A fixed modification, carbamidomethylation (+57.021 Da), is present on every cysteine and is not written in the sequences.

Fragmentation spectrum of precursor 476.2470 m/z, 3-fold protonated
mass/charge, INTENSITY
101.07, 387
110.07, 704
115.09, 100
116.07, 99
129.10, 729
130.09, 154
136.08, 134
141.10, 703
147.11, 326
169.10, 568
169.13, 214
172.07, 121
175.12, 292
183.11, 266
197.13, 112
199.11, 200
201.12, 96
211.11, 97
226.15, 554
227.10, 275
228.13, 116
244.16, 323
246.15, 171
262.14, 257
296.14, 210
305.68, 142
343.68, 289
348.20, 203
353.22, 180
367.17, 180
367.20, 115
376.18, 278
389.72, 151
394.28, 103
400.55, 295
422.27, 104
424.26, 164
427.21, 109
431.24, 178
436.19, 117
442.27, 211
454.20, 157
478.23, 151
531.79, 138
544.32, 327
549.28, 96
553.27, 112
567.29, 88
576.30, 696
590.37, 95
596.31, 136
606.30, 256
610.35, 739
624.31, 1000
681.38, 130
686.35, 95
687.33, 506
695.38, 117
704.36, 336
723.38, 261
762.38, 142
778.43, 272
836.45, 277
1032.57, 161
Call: ASHASLGVQVTNDK
Est. probability: 99%
Elemental formula: C59H99N19O22
Calculated mass: 1425.7212 Da
Source protein: Serine protease PepD (pepD, O53896)
Position in protein: 374-387
Protein's organism: Mycobacterium tuberculosis
Stretches of unproven order: A1-H3, V10-T11
Fragment ions: imm Q (101.07); imm H (110.07); y1-H2O (129.10); y1-NH3 (130.09); y1 (147.11); y2 (262.14); b3 (296.14); y6-H2O++ (343.68); b4 (367.17); y3 (376.18); b5-H2O (436.19); b5 (454.20); b6-H2O (549.28); b6 (567.29); y5 (576.30); a7 (596.31); b7-H2O (606.30); b7 (624.31); y6-H2O (686.35); y6-NH3 (687.33); a8 (695.38); y6 (704.36); b8 (723.38)

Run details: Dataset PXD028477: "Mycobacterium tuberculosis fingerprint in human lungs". Species listed for the study: Homo sapiens and Mycobacterium tuberculosis H37Rv. The sample: material: exhaled breath condensate; extract: total protein, trypsin digest. Proteins were subjected to digestion with trypsin. Run on Q Exactive HF-X.